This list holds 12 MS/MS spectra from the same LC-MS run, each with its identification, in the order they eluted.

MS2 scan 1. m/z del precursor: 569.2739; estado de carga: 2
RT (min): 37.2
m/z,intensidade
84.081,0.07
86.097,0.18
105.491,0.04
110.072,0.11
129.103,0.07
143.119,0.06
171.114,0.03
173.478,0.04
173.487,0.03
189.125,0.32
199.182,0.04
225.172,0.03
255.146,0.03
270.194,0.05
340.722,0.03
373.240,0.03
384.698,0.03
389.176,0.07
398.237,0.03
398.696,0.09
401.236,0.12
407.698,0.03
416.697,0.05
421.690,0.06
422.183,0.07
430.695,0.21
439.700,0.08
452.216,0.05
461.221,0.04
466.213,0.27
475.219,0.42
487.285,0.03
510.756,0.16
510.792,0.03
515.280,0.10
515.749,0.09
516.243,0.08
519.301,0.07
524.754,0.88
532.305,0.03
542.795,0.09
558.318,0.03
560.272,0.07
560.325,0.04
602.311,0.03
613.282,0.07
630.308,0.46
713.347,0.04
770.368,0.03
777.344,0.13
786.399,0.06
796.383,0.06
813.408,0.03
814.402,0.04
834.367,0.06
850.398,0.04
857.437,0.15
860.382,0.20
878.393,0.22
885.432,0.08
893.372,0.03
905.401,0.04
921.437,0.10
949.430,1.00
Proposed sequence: RLMNDM[+15.9949]TAVA (0.99)
Annotated peaks:
* 86.097 = immonium L/I
* 171.114 = y2-H2O
* 189.125 = y2
* 270.194 = b2
* 373.240 = a3
* 389.176 = b6^2
* 401.236 = b3
* 430.695 = b7-H2O^2
* 439.700 = b7^2
* 466.213 = b8-H2O^2
* 475.219 = b8^2
* 487.285 = a4
* 515.280 = b4
* 515.749 = b9-H2O^2
* 516.243 = b9-NH3^2
* 524.754 = b9^2
* 560.272 = p-H2O^2
* 602.311 = a5
* 613.282 = b5-NH3
* 630.308 = b5
* 713.347 = b6-CH4SO
* 777.344 = b6
* 850.398 = a7
* 860.382 = b7-H2O
* 878.393 = b7
* 885.432 = b8-CH4SO
* 921.437 = a8
* 949.430 = b8

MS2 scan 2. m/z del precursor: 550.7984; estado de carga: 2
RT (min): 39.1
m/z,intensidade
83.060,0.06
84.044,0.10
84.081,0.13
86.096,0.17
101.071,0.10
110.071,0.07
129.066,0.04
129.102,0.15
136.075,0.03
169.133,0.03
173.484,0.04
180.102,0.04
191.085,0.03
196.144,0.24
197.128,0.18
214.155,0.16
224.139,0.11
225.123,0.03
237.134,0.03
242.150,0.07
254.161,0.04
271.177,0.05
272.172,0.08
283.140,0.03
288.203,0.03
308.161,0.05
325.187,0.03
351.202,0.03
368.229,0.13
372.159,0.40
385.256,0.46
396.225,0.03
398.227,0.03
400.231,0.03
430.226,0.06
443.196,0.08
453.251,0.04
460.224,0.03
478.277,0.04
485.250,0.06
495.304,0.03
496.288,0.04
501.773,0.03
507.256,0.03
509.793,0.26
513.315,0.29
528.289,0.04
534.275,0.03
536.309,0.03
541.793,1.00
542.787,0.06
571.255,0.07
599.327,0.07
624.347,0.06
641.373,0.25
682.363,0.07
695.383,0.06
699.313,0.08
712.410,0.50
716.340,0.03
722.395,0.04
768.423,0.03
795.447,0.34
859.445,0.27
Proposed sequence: QLM[+15.9949]AQQPRL (0.99)
Annotated peaks:
* 84.044 = immonium Q-NH3
* 86.096 = immonium L/I
* 101.071 = a1
* 214.155 = a2
* 224.139 = b2-H2O
* 225.123 = b2-NH3
* 242.150 = b2
* 254.161 = int(PR)
* 271.177 = y2-NH3
* 288.203 = y2
* 325.187 = b3-CH4SO
* 368.229 = y3-NH3
* 372.159 = b3-NH3
* 385.256 = y3
* 396.225 = b4-CH4SO
* 398.227 = y7-CH4SO^2
* 430.226 = y7^2
* 443.196 = b4-NH3
* 460.224 = b4
* 485.250 = b8^2
* 495.304 = y4-H2O
* 496.288 = y4-NH3
* 513.315 = y4
* 541.793 = p-H2O^2
* 571.255 = b5-NH3
* 624.347 = y5-NH3
* 641.373 = y5
* 695.383 = y6-NH3
* 699.313 = b6-NH3
* 712.410 = y6
* 716.340 = b6
* 795.447 = y7-CH4SO
* 859.445 = y7

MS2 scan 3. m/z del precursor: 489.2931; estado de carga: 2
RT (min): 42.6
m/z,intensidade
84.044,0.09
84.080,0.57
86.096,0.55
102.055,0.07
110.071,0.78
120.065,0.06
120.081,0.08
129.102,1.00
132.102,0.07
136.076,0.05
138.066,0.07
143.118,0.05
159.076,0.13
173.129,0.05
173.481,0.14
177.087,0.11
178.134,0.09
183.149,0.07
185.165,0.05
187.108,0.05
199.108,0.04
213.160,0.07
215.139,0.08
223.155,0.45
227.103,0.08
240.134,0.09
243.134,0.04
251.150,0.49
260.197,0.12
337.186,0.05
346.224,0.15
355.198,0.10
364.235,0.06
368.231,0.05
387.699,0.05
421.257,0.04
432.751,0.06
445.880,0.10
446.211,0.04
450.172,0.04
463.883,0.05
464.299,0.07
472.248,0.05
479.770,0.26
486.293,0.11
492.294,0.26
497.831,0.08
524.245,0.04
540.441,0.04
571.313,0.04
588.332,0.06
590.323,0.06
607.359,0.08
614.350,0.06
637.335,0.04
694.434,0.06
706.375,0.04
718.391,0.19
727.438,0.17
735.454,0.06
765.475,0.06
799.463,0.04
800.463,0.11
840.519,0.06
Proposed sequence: HLIGAPEKI (0.99)
Annotated peaks:
* 84.044 = immonium E-H2O
* 84.080 = immonium K-NH3
* 86.096 = immonium L/I
* 102.055 = immonium E
* 110.071 = immonium H
* 132.102 = y1
* 199.108 = int(PE-CO)
* 223.155 = a2
* 227.103 = int(PE)
* 251.150 = b2
* 260.197 = y2
* 337.186 = int(PEK-H2O)
* 346.224 = b3-H2O
* 355.198 = int(PEK)
* 364.235 = b3
* 421.257 = b4
* 464.299 = a5
* 486.293 = y4
* 492.294 = b5
* 614.350 = y6
* 718.391 = b7
* 727.438 = y7
* 840.519 = y8

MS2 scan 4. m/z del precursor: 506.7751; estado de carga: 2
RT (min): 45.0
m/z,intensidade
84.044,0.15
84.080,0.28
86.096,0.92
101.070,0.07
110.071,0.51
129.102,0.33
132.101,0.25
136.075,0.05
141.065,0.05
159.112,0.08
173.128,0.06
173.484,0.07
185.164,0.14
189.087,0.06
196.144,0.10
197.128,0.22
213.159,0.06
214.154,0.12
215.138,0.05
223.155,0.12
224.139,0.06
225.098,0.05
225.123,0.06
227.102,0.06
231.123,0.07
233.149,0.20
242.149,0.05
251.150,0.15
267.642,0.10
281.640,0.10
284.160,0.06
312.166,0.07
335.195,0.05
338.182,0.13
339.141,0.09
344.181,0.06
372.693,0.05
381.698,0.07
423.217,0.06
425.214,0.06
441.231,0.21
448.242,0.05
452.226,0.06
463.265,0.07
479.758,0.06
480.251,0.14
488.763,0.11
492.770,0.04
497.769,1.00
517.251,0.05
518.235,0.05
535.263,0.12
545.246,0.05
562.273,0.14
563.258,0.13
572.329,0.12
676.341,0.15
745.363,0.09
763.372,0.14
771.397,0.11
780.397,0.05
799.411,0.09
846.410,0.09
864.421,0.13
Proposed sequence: QLNSHLSTL (0.90)
Annotated peaks:
* 84.044 = immonium Q-NH3
* 86.096 = immonium L/I
* 101.070 = a1
* 110.071 = immonium H
* 132.101 = y1
* 189.087 = int(ST)
* 214.154 = a2
* 215.138 = y2-H2O
* 223.155 = int(HL-CO)
* 224.139 = b2-H2O
* 225.098 = int(SH)
* 225.123 = b2-NH3
* 233.149 = y2
* 242.149 = b2
* 251.150 = int(HL)
* 281.640 = b5-H2O^2
* 338.182 = b3-H2O
* 339.141 = int(NSH)
* 381.698 = b7-H2O^2
* 425.214 = b4-H2O
* 452.226 = int(LNSH)
* 497.769 = p-H2O^2
* 562.273 = b5-H2O
* 563.258 = b5-NH3
* 676.341 = b6-NH3
* 763.372 = b7-NH3
* 771.397 = y7
* 780.397 = b7
* 864.421 = b8-NH3

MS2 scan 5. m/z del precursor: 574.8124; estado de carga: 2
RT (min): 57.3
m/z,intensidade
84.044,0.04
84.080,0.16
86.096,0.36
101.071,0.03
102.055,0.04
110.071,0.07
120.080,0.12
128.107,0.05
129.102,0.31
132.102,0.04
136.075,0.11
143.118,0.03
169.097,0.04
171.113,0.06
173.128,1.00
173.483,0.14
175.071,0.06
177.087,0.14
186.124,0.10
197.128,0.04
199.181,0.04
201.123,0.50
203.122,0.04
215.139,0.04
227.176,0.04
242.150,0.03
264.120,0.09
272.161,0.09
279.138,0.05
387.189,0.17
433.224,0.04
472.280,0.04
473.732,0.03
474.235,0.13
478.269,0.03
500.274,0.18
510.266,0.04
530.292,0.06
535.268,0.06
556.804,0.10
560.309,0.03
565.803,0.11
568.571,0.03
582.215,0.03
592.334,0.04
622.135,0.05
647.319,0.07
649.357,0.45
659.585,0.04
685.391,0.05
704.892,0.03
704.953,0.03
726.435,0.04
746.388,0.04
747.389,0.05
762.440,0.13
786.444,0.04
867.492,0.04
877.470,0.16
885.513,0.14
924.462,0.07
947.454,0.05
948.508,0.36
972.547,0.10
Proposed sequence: SLADIGKTVSSA (0.99)
Annotated peaks:
* 84.080 = immonium K-NH3
* 86.096 = immonium L/I
* 143.118 = int(IG-CO)
* 171.113 = int(IG)
* 173.128 = a2
* 175.071 = int(SS)
* 177.087 = y2
* 186.124 = int(GK)
* 201.123 = b2
* 264.120 = y3
* 272.161 = b3
* 387.189 = b4
* 472.280 = a5
* 478.269 = b10-NH3^2
* 500.274 = b5
* 530.292 = b11^2
* 565.803 = p-H2O^2
* 592.334 = y6
* 649.357 = y7
* 685.391 = b7
* 762.440 = y8
* 786.444 = b8
* 867.492 = b9-H2O
* 877.470 = y9
* 885.513 = b9
* 948.508 = y10
* 972.547 = b10

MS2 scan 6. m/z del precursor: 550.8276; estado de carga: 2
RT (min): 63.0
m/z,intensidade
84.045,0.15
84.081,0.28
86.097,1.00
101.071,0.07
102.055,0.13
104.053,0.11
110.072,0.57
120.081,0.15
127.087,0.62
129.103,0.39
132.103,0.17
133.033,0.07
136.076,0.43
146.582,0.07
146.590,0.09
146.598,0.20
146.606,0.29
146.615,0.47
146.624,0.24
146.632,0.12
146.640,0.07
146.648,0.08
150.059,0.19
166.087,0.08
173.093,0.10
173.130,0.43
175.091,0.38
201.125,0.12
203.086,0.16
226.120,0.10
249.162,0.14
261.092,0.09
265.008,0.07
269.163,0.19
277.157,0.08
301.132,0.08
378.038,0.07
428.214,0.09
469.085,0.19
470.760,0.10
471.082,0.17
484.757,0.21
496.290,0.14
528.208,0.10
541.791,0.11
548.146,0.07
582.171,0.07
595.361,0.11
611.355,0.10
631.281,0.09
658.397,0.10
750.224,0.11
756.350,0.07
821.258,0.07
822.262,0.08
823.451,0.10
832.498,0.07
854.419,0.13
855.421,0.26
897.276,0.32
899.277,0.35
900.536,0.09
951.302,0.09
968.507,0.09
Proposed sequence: SLNKLLYHL (0.90)
Annotated peaks:
* 84.081 = immonium K-NH3
* 86.097 = immonium L/I
* 110.072 = immonium H
* 132.103 = y1
* 136.076 = immonium Y
* 173.130 = a2
* 201.125 = b2
* 269.163 = y2
* 658.397 = y5
* 832.498 = b7
* 900.536 = y7

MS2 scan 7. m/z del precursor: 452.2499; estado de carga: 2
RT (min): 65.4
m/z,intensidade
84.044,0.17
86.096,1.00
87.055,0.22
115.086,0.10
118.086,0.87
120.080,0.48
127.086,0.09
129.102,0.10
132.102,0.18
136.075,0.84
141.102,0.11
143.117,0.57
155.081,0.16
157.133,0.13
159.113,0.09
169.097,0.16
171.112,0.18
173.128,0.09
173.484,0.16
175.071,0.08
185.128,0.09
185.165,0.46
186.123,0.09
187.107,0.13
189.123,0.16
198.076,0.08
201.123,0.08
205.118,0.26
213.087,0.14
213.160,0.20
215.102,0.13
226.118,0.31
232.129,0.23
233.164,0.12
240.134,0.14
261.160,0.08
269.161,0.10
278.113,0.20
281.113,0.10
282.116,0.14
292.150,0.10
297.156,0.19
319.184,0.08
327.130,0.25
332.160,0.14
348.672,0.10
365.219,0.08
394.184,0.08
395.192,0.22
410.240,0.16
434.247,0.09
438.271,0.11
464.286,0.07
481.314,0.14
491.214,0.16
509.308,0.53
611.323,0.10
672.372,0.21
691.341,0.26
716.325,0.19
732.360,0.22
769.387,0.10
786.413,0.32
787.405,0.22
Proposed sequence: VLGPAAYNV (0.99)
Annotated peaks:
* 86.096 = immonium L/I
* 87.055 = immonium N
* 118.086 = y1
* 127.086 = int(GP-CO)
* 136.075 = immonium Y
* 141.102 = int(PA-CO)
* 143.117 = int(LG-CO)
* 155.081 = int(GP)
* 169.097 = int(PA)
* 171.112 = int(LG)
* 185.165 = a2
* 213.160 = b2
* 215.102 = y2-NH3
* 226.118 = int(GPA)
* 232.129 = y2
* 240.134 = int(PAA)
* 278.113 = int(YN)
* 297.156 = int(GPAA)
* 395.192 = y3
* 438.271 = b5
* 481.314 = a6
* 509.308 = b6
* 672.372 = b7
* 691.341 = y7
* 769.387 = b8-NH3
* 786.413 = b8
* 787.405 = y8-NH3

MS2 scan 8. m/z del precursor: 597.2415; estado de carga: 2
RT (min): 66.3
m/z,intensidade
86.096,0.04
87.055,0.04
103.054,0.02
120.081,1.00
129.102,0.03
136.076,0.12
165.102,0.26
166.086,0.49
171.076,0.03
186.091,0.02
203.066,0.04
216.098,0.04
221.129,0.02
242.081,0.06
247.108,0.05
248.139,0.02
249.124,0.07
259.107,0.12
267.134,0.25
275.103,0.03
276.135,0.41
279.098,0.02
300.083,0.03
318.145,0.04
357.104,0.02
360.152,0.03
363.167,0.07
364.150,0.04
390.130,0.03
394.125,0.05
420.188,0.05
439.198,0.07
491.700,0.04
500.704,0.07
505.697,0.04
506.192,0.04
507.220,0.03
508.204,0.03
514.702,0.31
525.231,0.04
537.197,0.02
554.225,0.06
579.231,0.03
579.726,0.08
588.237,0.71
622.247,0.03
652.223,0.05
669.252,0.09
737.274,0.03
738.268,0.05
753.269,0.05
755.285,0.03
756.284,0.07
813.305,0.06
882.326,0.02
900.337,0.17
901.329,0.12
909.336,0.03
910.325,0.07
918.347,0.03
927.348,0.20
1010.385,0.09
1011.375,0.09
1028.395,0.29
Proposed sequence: FQYDDSGNTF (0.99)
Annotated peaks:
* 87.055 = immonium N
* 120.081 = immonium F
* 136.076 = immonium Y
* 166.086 = y1
* 203.066 = int(DS)
* 216.098 = int(NT)
* 248.139 = a2
* 249.124 = y2-H2O
* 259.107 = b2-NH3
* 267.134 = y2
* 276.135 = b2
* 279.098 = int(YD)
* 360.152 = int(SGNT)
* 363.167 = y3-H2O
* 364.150 = y3-NH3
* 394.125 = int(YDD)
* 420.188 = y4-H2O
* 439.198 = b3
* 507.220 = y5-H2O
* 508.204 = y5-NH3
* 525.231 = y5
* 537.197 = b4-NH3
* 554.225 = b4
* 588.237 = p-H2O^2
* 622.247 = y6-H2O
* 652.223 = b5-NH3
* 669.252 = b5
* 737.274 = y7-H2O
* 738.268 = b6-H2O
* 755.285 = y7
* 756.284 = b6
* 813.305 = b7
* 900.337 = y8-H2O
* 901.329 = y8-NH3
* 909.336 = b8-H2O
* 910.325 = b8-NH3
* 918.347 = y8
* 927.348 = b8
* 1010.385 = b9-H2O
* 1011.375 = b9-NH3
* 1028.395 = b9

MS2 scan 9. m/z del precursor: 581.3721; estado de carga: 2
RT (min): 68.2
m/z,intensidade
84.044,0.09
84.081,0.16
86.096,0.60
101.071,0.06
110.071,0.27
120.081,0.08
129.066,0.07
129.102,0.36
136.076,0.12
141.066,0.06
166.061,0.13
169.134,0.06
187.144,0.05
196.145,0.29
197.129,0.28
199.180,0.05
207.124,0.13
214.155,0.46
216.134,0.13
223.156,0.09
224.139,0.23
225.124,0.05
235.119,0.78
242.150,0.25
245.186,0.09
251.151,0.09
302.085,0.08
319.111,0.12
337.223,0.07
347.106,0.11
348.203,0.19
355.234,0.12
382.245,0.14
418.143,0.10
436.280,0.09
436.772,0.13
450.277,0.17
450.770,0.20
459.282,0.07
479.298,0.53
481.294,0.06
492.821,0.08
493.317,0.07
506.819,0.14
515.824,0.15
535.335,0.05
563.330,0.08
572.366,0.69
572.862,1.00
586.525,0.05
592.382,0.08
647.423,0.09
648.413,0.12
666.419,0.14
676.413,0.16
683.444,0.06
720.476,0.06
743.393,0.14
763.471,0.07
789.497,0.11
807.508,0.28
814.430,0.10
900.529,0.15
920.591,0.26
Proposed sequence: QLISKIPHIL (0.99)
Annotated peaks:
* 84.044 = immonium Q-NH3
* 84.081 = immonium K-NH3
* 86.096 = immonium L/I
* 101.071 = a1
* 110.071 = immonium H
* 207.124 = int(PH-CO)
* 214.155 = a2
* 216.134 = int(SK)
* 223.156 = int(HI-CO)
* 224.139 = b2-H2O
* 225.124 = b2-NH3
* 235.119 = int(PH)
* 242.150 = b2
* 245.186 = y2
* 251.151 = int(HI)
* 337.223 = b3-H2O
* 348.203 = int(IPH)
* 355.234 = b3
* 382.245 = y3
* 450.277 = b8-H2O^2
* 450.770 = b8-NH3^2
* 459.282 = b8^2
* 479.298 = y4
* 506.819 = b9-H2O^2
* 515.824 = b9^2
* 572.366 = p-H2O^2
* 572.862 = p-NH3^2
* 592.382 = y5
* 666.419 = b6-NH3
* 683.444 = b6
* 720.476 = y6
* 763.471 = b7-NH3
* 789.497 = y7-H2O
* 807.508 = y7
* 900.529 = b8-NH3
* 920.591 = y8

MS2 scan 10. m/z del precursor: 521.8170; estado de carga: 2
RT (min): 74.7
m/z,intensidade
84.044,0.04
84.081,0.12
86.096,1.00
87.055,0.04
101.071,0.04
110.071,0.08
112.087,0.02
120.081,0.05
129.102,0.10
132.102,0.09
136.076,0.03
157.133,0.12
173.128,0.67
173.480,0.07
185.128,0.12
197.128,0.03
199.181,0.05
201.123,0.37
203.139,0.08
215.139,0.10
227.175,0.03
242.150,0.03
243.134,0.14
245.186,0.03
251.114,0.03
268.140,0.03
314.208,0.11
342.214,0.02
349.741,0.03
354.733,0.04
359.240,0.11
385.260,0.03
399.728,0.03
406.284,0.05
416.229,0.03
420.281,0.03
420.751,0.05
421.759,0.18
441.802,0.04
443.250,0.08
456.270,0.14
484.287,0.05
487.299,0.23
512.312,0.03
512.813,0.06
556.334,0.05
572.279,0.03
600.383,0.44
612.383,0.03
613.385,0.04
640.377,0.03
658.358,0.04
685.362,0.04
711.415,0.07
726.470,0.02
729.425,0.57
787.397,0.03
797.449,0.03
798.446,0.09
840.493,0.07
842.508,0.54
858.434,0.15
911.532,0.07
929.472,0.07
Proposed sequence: SLLELQRAL (0.99)
Annotated peaks:
* 84.044 = immonium E-H2O
* 86.096 = immonium L/I
* 101.071 = immonium Q
* 112.087 = immonium R-NH3
* 132.102 = y1
* 173.128 = a2
* 185.128 = y2-H2O
* 199.181 = int(LL-CO)
* 201.123 = b2
* 203.139 = y2
* 215.139 = int(LE-CO)
* 227.175 = int(LL)
* 242.150 = int(LQ)
* 243.134 = int(LE)
* 314.208 = b3
* 342.214 = y3-NH3
* 359.240 = y3
* 420.751 = b7^2
* 421.759 = y7^2
* 443.250 = b4
* 456.270 = b8^2
* 487.299 = y4
* 512.813 = p-H2O^2
* 556.334 = b5
* 600.383 = y5
* 711.415 = y6-H2O
* 729.425 = y6
* 840.493 = b7
* 842.508 = y7
* 911.532 = b8

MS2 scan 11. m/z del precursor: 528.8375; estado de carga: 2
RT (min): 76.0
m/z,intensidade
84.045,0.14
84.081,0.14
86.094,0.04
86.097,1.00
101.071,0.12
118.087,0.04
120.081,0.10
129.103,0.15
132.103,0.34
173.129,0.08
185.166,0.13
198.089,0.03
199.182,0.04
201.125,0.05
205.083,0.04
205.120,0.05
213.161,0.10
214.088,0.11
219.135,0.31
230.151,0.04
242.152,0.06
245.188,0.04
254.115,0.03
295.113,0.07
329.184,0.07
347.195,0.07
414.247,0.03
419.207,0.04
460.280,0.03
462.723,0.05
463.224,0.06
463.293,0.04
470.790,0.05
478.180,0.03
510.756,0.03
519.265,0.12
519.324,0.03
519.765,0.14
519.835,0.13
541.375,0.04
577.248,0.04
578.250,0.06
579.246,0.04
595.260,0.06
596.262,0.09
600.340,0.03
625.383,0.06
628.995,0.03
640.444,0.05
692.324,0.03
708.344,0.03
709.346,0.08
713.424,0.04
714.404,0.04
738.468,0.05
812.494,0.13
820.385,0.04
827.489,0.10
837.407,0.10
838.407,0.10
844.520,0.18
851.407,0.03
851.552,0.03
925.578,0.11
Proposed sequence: VLTKVVGDLL (0.99)
Annotated peaks:
* 84.081 = immonium K-NH3
* 86.097 = immonium L/I
* 132.103 = y1
* 185.166 = a2
* 213.161 = b2
* 230.151 = int(TK)
* 245.188 = y2
* 414.247 = y8-NH3^2
* 463.293 = b9^2
* 470.790 = y9-NH3^2
* 519.835 = p-H2O^2
* 541.375 = b5
* 640.444 = b6
* 812.494 = b8
* 827.489 = y8-NH3
* 844.520 = y8
* 925.578 = b9

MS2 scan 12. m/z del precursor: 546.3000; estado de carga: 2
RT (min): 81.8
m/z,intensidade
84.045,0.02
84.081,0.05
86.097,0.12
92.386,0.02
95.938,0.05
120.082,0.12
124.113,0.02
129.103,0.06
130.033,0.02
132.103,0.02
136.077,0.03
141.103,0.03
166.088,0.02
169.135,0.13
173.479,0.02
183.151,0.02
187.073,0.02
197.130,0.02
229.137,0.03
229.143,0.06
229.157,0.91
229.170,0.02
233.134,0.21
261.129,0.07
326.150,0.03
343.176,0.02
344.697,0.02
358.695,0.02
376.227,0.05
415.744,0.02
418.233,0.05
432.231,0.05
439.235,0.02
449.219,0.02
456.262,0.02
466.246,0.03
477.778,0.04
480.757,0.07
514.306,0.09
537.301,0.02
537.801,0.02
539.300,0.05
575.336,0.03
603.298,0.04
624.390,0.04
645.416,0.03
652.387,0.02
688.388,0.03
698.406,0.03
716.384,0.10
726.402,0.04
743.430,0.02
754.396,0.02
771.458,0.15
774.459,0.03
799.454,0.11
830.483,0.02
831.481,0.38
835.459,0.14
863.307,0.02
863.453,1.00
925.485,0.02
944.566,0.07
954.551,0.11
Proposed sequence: M[+15.9949]LGERLFPL (0.99)
Annotated peaks:
* 84.045 = immonium E-H2O
* 86.097 = immonium L/I
* 120.082 = immonium F
* 132.103 = y1
* 187.073 = int(GE)
* 197.130 = b2-CH4SO
* 229.157 = y2
* 233.134 = a2
* 261.129 = b2
* 343.176 = int(GER)
* 358.695 = b6^2
* 376.227 = y3
* 432.231 = b7^2
* 456.262 = int(LGER)
* 480.757 = b8^2
* 514.306 = p-CH4SO^2
* 537.301 = p-H2O^2
* 537.801 = p-H2O^2 M+1
* 539.300 = b5-CH4SO
* 603.298 = b5
* 645.416 = y5
* 652.387 = b6-CH4SO
* 688.388 = a6
* 716.384 = b6
* 774.459 = y6
* 799.454 = b7-CH4SO
* 831.481 = y7
* 835.459 = a7
* 863.453 = b7
* 944.566 = y8

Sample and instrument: Organism(s): Homo sapiens. Sample details: run type: fraction series; strain: SK-N-MC expressing HLA-A*02:01; material: cells; health: Ewing sarcoma; treatment: interferon gamma; dose: 100 IU/mL; time: 24 h; extract: HLA class I peptides (bb7.2 immunoprecipitation); fraction: 7. There was no protease digestion in this experiment. Run on Orbitrap Fusion, fragmented with HCD.